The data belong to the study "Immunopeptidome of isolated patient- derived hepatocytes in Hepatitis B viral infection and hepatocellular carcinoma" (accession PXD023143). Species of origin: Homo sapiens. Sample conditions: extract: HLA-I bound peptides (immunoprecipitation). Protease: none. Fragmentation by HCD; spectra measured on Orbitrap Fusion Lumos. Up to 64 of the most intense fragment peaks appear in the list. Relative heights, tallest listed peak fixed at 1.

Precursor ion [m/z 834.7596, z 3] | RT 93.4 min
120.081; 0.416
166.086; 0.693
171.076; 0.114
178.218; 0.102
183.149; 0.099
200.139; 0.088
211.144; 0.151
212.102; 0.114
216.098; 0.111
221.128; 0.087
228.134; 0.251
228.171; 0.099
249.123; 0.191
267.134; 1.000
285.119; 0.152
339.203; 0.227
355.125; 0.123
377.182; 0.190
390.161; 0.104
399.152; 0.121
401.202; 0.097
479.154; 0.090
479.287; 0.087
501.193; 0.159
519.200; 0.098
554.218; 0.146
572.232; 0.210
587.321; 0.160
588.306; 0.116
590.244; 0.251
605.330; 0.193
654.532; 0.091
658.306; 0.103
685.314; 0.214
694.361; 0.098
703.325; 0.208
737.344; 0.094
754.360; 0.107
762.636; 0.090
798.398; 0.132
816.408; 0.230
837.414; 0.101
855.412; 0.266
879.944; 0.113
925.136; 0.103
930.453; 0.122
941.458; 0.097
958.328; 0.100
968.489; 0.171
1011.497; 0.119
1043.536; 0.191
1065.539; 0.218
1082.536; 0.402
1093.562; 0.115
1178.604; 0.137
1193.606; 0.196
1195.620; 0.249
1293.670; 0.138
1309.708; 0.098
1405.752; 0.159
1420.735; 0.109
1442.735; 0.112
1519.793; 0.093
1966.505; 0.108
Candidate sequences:
1) SSQSEALLNITNNGIHFAPLQTF | very likely
PTMs: none
Formula: C111H172N30O36
Calculated mass: 2501.2551 Da
Precursor mass error: +0.8 ppm
Matched intensity: 55%
Cleavages seen: 10 of 22
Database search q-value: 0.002
From protein: Short/branched chain specific acyl-CoA dehydrogenase, mitochondrial (ACADSB, P45954)
Location: 35-57
Observed mass: 2501.257 Da
Assigned peaks: 267.134 = y(2) | 166.086 = y(1) | 120.081 = immonium F | 228.134 = int(LN) | 590.244 = b(6) | 816.408 = b(8) | 339.203 = int(PLQ) | 685.314 = b(7)-H2O | 572.232 = b(6)-H2O | 703.325 = b(7) | 605.330 = y(5) | 1043.536 = b(10) | 249.123 = y(2)-H2O | 377.182 = y(3)-H2O | 587.321 = y(5)-H2O | 501.193 = b(5)-H2O | 285.119 = b(3)-H2O | 211.144 = int(PL) | 798.398 = b(8)-H2O | 930.453 = b(9) | 588.306 = y(5)-NH3 | 216.098 = int(SQ) | 390.161 = b(4) | 183.149 = int(PL-CO) | 519.200 = b(5) | 401.202 = int(SEAL) | 200.139 = int(LN-CO)